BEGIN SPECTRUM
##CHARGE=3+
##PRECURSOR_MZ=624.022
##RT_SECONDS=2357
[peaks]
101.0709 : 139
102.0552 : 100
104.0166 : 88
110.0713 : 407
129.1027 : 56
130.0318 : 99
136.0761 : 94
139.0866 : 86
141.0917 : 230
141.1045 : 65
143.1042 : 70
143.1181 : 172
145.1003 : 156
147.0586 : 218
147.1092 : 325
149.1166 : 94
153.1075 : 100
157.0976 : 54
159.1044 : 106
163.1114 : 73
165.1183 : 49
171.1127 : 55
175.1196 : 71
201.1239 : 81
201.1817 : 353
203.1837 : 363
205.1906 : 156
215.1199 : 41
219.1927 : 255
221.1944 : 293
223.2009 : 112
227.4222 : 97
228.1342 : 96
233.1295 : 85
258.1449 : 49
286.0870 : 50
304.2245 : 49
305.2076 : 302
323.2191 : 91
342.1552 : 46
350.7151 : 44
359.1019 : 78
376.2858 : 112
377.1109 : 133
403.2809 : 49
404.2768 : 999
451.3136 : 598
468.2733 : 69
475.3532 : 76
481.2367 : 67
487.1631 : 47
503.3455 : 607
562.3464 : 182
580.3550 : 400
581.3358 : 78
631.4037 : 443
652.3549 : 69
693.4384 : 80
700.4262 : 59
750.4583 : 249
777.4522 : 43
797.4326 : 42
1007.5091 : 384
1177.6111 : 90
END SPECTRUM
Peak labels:
| m/z | ion |
|---|---|
| 451.31 | y1 |
| 580.36 | y2 |
| 693.44 | y3 |
| 750.46 | y4 |
| 404.28 | b1 |
| 503.35 | b2 |
| 631.40 | b3 |
| 1007.51 | b6 |
| 1177.61 | b8 |
| 562.35 | y2-H2O |
| 376.29 | a1 |
| 475.35 | a2 |
| 143.12 | int. LG-CO |
| 171.11 | int. LG |
| 228.13 | int. VQ |
| 377.11 | int. C(+71.04)SD |
| 101.07 | Q immonium |
| 102.06 | E immonium |
| 305.21 | intact tag |
Top candidate: (+304.21)-VVQC(+71.04)SDLGLEK(+304.21) (0.70) or anything else (0.30)
Neutral mass: 1869.044 Da

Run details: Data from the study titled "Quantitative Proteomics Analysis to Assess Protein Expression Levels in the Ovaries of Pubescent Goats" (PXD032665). The biological material was derived from Capra hircus. Recorded for this sample: strain: Anhui white goat; material: ovary; itraq mix: prepubertal and pubertal ovaries. Enzyme: trypsin. Acquisition instrument: Q Exactive HF.